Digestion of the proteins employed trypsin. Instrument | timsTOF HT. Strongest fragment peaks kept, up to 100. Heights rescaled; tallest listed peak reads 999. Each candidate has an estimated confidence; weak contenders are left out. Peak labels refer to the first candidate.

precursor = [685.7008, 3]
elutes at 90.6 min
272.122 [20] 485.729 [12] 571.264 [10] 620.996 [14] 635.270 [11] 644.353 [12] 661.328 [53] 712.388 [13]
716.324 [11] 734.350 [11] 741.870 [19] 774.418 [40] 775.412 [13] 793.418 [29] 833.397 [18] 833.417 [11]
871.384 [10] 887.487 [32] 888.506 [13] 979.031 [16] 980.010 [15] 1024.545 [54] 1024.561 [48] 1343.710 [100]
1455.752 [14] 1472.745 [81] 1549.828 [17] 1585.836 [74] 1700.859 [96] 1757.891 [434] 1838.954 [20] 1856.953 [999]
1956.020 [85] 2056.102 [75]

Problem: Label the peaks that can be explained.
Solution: y6 661.328 | y7 +L 774.418 | y8 +L 887.487 | y9 +H 1024.561 | y12 +GYV 1343.710 | y13 +E 1472.745 | y14 +L 1585.836 | y14++ 793.418 | y15 +D 1700.859 | y16 +G 1757.891 | y17 +V 1856.953 | y18 +V 1956.020 | b7 712.388 | y17-H2O 1838.954 | internal VGD 272.122

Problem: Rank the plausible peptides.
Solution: VVVGDLEGYVHLLSQVDGR, probability 99%

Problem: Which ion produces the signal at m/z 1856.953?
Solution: The signal at m/z 1856.953 corresponds to y17, namely the last 17 residues (VGDLEGYVHLLSQVDGR), charge 1+.

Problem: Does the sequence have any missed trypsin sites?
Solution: No missed cleavages.